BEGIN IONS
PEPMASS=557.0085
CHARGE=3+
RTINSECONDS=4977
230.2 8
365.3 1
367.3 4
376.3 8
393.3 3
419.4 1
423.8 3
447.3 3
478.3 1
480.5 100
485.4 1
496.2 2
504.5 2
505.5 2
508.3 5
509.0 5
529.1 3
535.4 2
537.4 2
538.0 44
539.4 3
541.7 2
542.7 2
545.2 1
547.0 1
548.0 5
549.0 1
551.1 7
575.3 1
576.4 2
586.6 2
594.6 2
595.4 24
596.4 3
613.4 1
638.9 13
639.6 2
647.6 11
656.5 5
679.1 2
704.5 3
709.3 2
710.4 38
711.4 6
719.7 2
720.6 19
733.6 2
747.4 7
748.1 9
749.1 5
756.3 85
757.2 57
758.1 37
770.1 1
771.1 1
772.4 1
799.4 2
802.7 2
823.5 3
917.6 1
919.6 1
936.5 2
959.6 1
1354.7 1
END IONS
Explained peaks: 376.3 -> y1 +K[+229.1629], 367.3 -> y2(2+) +K[+229.1629], 423.8 -> y3(2+) +L, 538.0 -> y5(2+) +DL, 393.3 -> b1 +[+229.1629]-Y, 595.4 -> b3 +SD, 710.4 -> b4 +D, 823.5 -> b5 +L, 936.5 -> b6 +L, 647.6 -> b7(2+) +K[+229.1629], 529.1 -> y5-H2O(2+), 480.5 -> y4(2+) or b2, 551.1 -> prec-H2O(3+), 596.4 -> b3 13C, 711.4 -> b4 13C
Best match: [+229.1629]-YSDDLLK[+229.1629]K[+229.1629] (confident, 99%)
Modifications: a TMT 6/10/11-plex tag on the N-terminus, a TMT 6/10/11-plex tag on K7 and a TMT 6/10/11-plex tag on K8
Formula: C68[13C]12H132N13[15N]3O21
Monoisotopic mass: 1668.0067 Da
Intensity explained: 44%
Protein match: Queuosine 5'-phosphate N-glycosylase/hydrolase (QNG1, Q5T6V5)
Position in protein: 254-261
Stretches of unproven order: S2-D3

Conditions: The sample analysed here came from Homo sapiens. Enzymatic digestion was performed using trypsin. Fragmentation by CID; spectra measured on Orbitrap Fusion Lumos. Fragment masses are of low resolution, good to about 0.5 m/z.